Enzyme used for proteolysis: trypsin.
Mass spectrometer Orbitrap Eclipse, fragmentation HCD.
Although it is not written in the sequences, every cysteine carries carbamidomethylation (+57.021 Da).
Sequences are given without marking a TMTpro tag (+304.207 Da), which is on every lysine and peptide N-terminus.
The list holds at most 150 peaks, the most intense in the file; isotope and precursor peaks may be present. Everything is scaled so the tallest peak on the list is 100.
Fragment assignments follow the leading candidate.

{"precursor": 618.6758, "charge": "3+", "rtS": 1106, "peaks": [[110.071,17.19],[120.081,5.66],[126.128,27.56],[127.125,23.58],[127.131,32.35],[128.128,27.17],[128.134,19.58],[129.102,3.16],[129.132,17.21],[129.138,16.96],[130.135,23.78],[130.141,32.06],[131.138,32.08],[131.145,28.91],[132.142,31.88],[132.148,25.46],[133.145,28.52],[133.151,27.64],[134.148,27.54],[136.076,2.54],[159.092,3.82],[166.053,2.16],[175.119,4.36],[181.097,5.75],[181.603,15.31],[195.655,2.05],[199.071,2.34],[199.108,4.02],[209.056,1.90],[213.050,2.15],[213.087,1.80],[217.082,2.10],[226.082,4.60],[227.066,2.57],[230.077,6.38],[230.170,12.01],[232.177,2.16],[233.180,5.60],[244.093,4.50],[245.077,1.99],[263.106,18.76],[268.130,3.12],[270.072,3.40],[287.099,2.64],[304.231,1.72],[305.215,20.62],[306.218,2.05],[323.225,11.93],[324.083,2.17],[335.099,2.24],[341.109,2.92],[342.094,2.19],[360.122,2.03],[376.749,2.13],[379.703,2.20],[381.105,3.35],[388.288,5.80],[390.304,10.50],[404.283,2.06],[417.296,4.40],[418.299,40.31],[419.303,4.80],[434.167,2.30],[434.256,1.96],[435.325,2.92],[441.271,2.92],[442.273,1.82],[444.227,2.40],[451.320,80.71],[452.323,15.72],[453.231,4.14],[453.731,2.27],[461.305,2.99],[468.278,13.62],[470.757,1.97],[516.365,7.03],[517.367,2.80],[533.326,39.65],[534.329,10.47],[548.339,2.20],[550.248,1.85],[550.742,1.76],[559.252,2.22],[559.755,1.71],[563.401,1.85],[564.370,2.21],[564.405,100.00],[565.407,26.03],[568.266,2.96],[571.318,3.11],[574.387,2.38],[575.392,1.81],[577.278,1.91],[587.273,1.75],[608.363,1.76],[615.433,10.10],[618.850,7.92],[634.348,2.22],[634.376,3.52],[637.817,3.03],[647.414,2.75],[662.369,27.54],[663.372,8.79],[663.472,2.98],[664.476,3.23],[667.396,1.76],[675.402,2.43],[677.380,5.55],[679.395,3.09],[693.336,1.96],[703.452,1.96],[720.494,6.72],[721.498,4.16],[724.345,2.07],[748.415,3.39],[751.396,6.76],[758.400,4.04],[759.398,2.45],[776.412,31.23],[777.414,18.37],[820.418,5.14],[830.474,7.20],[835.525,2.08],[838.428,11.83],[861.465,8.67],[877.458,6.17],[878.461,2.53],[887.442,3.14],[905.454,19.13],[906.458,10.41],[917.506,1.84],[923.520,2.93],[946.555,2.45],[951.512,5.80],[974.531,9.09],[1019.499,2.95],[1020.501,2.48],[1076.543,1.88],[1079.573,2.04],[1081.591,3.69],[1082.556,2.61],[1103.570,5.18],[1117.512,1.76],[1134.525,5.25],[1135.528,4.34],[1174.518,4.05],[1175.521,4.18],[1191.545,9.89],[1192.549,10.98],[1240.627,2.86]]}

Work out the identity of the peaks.
- y1, 451.320
- y2, 564.405
- y3, 663.472
- y4, 720.494
- y5, 835.525
- b1, 418.299
- b2, 533.326
- b3, 662.369
- b4, 776.412
- b5, 905.454
- b6, 1019.499
- b7, 1134.525
- b8, 1191.545
- b4-H2O, 758.400
- b5-H2O, 887.442
- b8-NH3, 1174.518
- a1, 390.304
- a3, 634.376
- a4, 748.415
- a5, 877.458
- internal-DE-CO, 217.082
- internal-EN-H2O, 226.082
- internal-DE-H2O, 227.066
- internal-NN[+0.9840], 230.077
- internal-EN, 244.093
- internal-DE, 245.077
- internal-NN[+0.9840]G, 287.099
- cleaved tag, 305.215
- tag reporter, 126.128
- tag reporter, 127.125
- tag reporter, 127.131
- tag reporter, 128.128
- tag reporter, 128.134
- tag reporter, 129.132
- tag reporter, 129.138
- tag reporter, 130.135
- tag reporter, 130.141
- tag reporter, 131.138
- tag reporter, 131.145
- tag reporter, 132.142
- tag reporter, 132.148
- tag reporter, 133.145
- tag reporter, 133.151
- tag reporter, 134.148
- cleaved tag 13C, 306.218
- b1 13C, 419.303
- y1 13C, 452.323
- b2 13C, 534.329
- y2 13C, 565.407
- b3 13C, 663.372
- y4 13C, 721.498
- b4-H2O 13C, 759.398
- b4 13C, 777.414
- a5 13C, 878.461
- b5 13C, 906.458
- b6 13C, 1020.501
- b7 13C, 1135.528
- b8-NH3 13C, 1175.521
- b8 13C, 1192.549

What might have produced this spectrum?
IDENENN[+0.9840]GVLK
Probability correct: 0.99

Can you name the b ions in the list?
b1, b2, b3, b4, b5, b6, b7 and b8.